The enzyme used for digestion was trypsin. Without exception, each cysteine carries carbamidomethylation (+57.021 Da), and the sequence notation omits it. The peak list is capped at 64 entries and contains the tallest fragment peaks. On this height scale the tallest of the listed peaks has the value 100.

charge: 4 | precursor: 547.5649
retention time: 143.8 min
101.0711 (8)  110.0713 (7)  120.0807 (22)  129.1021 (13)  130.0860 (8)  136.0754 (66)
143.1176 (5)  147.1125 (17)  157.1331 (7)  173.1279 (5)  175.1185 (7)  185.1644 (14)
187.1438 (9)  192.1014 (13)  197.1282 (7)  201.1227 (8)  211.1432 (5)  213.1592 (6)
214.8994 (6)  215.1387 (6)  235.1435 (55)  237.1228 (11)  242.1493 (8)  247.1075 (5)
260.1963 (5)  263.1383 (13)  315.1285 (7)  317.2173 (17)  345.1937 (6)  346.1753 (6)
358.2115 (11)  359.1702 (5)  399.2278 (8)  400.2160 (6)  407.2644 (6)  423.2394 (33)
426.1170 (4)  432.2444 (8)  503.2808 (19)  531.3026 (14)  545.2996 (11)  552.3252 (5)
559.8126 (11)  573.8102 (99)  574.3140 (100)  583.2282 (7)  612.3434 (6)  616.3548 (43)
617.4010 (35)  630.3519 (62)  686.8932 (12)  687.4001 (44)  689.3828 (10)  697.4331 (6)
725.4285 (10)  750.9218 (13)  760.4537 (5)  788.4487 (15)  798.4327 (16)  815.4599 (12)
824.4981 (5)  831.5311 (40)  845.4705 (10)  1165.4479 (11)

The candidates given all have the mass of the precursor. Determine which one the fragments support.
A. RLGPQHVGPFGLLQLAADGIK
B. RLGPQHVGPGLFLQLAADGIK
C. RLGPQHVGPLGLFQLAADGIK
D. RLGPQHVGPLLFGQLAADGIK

(A)
Matched b and y ion counts: 19 for A, 17 for B, 16 for C and 16 for D.

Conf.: 99%
Identified fragments: y6 (574.3140); b11++ (573.8102); b12++ (630.3519); y7 (687.4001); b8++ (423.2394); Imm-F (120.0807); y5 (503.2808); y3 (317.2173); y1 (147.1125); y8-NH3 (798.4327); b7 (788.4487); b14++ (750.9218); y1-H2O (129.1021); y8 (815.4599); b13++ (686.8932); b10++ (545.2996); b8 (845.4705); b6 (689.3828); Imm-Q (101.0711); y4 (432.2444); y1-NH3 (130.0860); LQ internal (242.1493); y8-H2O++ (399.2278); Imm-H (110.0713); AADG internal (315.1285); b6++ (345.1937); b5 (552.3252); GPFG internal (359.1702); y2 (260.1963); a7 (760.4537)